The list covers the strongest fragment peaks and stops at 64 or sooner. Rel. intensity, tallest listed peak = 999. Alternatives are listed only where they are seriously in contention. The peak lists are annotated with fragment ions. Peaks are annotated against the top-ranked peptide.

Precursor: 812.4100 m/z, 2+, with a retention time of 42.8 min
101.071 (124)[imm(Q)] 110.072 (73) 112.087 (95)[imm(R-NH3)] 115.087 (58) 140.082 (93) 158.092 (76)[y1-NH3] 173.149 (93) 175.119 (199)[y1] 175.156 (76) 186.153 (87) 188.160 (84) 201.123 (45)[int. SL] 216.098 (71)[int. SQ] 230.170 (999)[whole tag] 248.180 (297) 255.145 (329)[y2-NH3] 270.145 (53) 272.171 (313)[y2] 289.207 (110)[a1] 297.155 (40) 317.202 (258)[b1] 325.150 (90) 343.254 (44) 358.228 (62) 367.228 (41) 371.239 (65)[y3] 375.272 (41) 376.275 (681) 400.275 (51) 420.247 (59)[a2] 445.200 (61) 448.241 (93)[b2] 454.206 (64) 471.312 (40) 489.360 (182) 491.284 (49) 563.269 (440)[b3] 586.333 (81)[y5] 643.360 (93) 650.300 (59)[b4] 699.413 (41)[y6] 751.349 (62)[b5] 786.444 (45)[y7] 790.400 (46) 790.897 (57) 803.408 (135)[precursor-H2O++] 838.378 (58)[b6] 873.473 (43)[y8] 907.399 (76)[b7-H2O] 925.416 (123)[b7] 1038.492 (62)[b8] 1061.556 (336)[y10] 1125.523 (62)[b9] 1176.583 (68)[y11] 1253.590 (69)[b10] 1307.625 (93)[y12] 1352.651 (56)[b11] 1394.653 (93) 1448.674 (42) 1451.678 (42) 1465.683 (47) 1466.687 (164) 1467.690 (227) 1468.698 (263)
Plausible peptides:
1. [+229.1629]-SMDSTSSLSQVPR [99%]
Mass error: -5.1 ppm
Intensity explained: 58%
Bonds covered: 12 of 12
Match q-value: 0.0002
Source protein: Vasodilator-stimulated phosphoprotein (VASP, I3JD55)
Position in protein: 360-372
Organism: Oreochromis niloticus
Residues whose order the peaks leave open: none

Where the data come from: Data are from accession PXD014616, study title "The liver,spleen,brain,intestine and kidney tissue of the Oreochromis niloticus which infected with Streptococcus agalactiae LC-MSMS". Species: Oreochromis niloticus niloticus. Sample conditions: fraction: 10. The protease used was trypsin. MS/MS on Q Exactive, fragmentation by HCD.